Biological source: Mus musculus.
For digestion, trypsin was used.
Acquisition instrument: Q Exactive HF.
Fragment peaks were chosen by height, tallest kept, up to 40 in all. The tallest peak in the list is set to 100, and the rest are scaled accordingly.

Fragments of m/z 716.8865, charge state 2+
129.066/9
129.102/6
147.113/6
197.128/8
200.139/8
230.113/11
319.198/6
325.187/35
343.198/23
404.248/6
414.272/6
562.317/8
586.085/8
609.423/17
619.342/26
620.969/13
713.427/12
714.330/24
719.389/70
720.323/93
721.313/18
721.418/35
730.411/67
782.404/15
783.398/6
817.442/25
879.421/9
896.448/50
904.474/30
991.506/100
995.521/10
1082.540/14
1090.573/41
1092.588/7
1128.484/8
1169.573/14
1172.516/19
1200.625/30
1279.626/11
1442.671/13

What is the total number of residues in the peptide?
Its length is 15 residues.

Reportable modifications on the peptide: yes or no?
No modifications to list.

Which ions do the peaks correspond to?
y1+ +K (147.113); y3+ +TA (319.198); y6+ +GSV (562.317); y8+ +PA (730.411); y9+ +S (817.442); y10+ +S (904.474); y11+ +S (991.506); y12+ +V (1090.573); b3+ +ITQ (343.198); y1-H2O+ (129.102); y2-H2O+ (200.139); y13-H2O+ (1200.625); b2-H2O+ (197.128); b3-H2O+ (325.187); b8-H2O+ (782.404); internal-AG (129.066); internal-TQ (230.113)

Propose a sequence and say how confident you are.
{"ITQVSSSPAGSVTAK": "99%"}

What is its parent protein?
PTB domain-containing engulfment adapter protein 1 (Gulp1, Q0PNF0), residues 196 to 210.

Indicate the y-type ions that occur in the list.
y1, y3, y6, y8, y9, y10, y11 and y12.

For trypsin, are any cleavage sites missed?
No site was missed.

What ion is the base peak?
The peak at m/z 991.506 belongs to y11+, i.e. the last 11 residues (SSSPAGSVTAK), charge 1+.